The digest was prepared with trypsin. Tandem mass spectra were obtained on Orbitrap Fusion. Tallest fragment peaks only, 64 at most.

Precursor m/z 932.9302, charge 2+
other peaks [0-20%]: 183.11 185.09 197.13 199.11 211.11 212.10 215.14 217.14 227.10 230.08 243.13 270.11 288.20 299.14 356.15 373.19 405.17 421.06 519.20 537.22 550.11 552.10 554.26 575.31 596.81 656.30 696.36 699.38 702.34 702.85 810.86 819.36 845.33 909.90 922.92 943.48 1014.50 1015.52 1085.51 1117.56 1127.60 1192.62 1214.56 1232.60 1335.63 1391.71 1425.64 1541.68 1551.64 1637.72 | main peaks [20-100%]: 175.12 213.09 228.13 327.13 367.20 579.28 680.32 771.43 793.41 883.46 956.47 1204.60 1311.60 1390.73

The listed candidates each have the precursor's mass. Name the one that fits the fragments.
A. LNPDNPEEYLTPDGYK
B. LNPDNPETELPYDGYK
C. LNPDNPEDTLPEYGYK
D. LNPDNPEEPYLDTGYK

A
b and y ions that find a matching peak: 14 for A, 10 for B, 11 for C and 12 for D.

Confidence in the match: confident
Peak labels:
579.28  y5
327.13  NPD internal
1311.60  y11
680.32  y6
228.13  b2
367.20  y3
956.47  y8
793.41  y7
819.36  y14++
1637.72  y14
1425.64  y12
1085.51  y9
211.11  b2-NH3
356.15  PEE internal
537.22  b5-NH3
1214.56  y10
810.86  y14-NH3++
554.26  b5
656.30  y11++
270.11  PDG internal
519.20  PEEY internal